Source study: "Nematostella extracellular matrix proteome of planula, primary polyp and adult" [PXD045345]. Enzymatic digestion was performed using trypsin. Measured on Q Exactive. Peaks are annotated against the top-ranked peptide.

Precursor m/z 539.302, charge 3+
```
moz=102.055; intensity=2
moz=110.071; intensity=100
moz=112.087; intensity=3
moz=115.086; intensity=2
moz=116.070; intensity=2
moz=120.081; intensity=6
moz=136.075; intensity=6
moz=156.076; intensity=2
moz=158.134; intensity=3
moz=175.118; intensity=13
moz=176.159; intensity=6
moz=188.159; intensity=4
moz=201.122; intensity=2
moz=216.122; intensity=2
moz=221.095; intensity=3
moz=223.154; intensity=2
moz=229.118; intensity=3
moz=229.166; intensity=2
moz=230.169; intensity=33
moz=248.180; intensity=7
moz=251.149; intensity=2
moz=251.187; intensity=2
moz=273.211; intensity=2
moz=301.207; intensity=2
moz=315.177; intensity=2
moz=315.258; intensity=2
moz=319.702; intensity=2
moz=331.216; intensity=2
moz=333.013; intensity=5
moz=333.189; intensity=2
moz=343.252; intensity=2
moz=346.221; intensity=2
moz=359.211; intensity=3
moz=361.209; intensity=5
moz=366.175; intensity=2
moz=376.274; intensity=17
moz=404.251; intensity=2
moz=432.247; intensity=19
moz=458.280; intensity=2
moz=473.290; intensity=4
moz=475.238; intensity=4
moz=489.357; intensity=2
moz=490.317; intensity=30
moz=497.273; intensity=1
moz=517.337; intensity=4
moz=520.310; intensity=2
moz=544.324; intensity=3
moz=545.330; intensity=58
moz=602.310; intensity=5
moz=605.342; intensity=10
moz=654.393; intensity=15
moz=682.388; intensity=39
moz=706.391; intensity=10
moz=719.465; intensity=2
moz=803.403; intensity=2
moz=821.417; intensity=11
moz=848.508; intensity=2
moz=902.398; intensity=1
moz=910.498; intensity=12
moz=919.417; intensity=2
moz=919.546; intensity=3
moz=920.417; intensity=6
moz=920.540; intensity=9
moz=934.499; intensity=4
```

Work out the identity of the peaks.
110.071  H immonium
201.122  ID-CO internal
223.154  LH-CO internal
229.118  ID internal
230.169  intact tag
251.149  LH internal
361.209  b1+
366.175  HID internal
376.274  y1+
404.251  a2+
432.247  b2+
473.290  y2-NH3+
490.317  y2+
497.273  b7-H2O++
517.337  a3+
545.330  b3+
605.342  y3+
654.393  a4+
682.388  b4+
706.391  y4+
803.403  y5-H2O+
821.417  y5+
910.498  b6+
934.499  y6+

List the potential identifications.
* [TMT6plex]-MALHIDTN[Deamidated]NK[TMT6plex]	0.98

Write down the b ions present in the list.
b1, b2, b3, b4 and b6.